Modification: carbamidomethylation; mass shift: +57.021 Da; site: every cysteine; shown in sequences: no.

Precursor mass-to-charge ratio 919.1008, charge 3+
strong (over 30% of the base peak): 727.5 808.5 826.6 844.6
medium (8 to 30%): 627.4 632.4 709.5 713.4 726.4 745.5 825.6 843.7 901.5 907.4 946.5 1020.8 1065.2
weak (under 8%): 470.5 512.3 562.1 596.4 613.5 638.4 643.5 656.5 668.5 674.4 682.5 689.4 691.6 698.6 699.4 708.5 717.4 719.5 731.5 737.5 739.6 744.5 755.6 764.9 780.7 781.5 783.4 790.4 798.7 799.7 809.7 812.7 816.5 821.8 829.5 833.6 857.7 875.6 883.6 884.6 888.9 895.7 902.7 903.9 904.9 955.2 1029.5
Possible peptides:
1) TGGLGASYSTSSNNVQVTTTMAPSSNGR(+10), probability 45%
2) anything else, probability 55%
Observed mass: 2754.281 Da
What each peak is: 627.4 y6+ | 829.5 y8+ | 843.7 y16++ | 1020.8 b21-H2O++ | 1065.2 b22++

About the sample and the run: Species sampled: Staphylococcus aureus subsp. aureus str. Newman. The sample was digested using trypsin. The fragmentation method was CID. Fragment tolerance: 0.5 m/z.